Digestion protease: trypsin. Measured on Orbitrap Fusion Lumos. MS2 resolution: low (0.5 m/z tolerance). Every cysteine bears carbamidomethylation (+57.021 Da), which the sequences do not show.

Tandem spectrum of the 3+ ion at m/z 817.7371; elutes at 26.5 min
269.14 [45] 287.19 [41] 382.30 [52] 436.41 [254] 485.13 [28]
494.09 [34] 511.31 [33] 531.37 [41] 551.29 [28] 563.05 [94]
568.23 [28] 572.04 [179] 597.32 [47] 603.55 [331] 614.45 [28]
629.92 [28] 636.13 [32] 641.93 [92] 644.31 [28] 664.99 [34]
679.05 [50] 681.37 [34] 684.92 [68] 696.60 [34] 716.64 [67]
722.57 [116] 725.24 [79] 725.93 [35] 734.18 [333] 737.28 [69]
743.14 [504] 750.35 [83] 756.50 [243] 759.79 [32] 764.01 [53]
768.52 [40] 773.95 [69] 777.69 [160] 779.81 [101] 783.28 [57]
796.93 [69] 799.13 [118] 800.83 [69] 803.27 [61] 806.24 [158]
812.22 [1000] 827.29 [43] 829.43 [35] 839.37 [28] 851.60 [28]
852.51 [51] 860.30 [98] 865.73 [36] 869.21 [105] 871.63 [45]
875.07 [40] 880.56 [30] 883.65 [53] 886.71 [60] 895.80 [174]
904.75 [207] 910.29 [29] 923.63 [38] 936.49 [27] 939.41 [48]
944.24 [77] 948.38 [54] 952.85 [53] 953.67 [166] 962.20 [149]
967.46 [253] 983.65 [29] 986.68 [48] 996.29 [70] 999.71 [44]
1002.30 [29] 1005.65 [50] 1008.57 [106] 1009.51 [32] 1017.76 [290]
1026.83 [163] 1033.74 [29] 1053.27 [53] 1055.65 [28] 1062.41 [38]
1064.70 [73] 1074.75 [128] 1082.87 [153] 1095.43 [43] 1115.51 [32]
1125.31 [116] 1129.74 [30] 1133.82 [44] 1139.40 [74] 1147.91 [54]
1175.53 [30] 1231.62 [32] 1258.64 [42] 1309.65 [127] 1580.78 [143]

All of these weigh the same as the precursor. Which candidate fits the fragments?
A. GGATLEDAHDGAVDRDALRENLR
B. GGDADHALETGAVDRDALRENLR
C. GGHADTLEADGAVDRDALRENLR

A.

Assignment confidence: near certain
Fragment matches: 269.14 b4-18; 287.19 b4; 382.30 b5-18; 436.41 y7^2; 511.31 b6-18; 531.37 y4; 572.04 y9^2; 603.55 y16^3; 641.93 y17^3; 644.31 b7; 743.14 y13^2; 756.50 y20^3; 779.81 y21^3; 799.13 y22^3; 812.22 p-18^3; 852.51 b9; 869.21 y15^2; 871.63 y7; 895.80 y16-18^2; 904.75 y16^2; 962.20 y17^2; 967.46 b10; 986.68 y8; 1017.76 y18-18^2; 1026.83 y18^2; 1082.87 b21^2 or y19^2; 1095.43 b12; 1133.82 y20^2; 1309.65 b14; 1580.78 b16